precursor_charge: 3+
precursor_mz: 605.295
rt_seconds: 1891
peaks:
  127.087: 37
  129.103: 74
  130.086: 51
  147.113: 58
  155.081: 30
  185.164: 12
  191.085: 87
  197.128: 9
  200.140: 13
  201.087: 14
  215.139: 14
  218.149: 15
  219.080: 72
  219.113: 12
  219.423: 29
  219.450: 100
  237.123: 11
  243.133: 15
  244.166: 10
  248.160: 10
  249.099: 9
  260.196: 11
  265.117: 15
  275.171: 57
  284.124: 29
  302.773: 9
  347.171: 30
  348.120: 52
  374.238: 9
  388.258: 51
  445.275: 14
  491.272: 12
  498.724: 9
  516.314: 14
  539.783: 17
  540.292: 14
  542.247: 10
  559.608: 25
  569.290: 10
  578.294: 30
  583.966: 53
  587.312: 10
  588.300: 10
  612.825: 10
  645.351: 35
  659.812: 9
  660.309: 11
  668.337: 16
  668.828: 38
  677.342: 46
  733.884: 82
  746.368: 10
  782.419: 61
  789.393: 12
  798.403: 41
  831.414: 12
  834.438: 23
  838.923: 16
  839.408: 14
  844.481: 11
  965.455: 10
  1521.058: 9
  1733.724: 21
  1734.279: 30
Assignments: 147.11 (y1 +K), 260.20 (y2 +L), 374.24 (y3 +N), 445.28 (y4 +A), 516.31 (y5 +A), 645.35 (y6 +E), 782.42 (y7 +H), 612.83 (y10(2+) +EQK(cam)), 677.34 (y11(2+) +E), 733.88 (y12(2+) +L), 798.40 (y13(2+) +E), 219.08 (b2 +M(ox)A), 348.12 (b3 +E), 129.10 (y1-H2O), 130.09 (y1-NH3), 539.78 (y9-NH3(2+)), 668.34 (y11-H2O(2+)), 668.83 (y11-NH3(2+)), 789.39 (y13-H2O(2+)), 155.08 (b2-CH4SO), 284.12 (b3-CH4SO), 191.09 (a2), 583.97 (precursor-CH4SO(3+)), 201.09 (internal-AE), 215.14 (internal-EL-CO), 243.13 (internal-EL)
Proposed sequence: M(ox)AELEEQK(cam)HEAANLK (65%) or M(ox)AELEE(cam)QKHEAANLK (5%)
Precursor neutral mass: 1812.863 Da

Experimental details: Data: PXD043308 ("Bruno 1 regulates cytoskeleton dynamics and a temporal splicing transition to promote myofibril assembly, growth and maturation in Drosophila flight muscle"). Sample: Drosophila melanogaster. Sample conditions: material: flight muscle. The enzyme used for digestion was trypsin. The peptide ions were fragmented by HCD; the mass spectrometer was Q Exactive HF.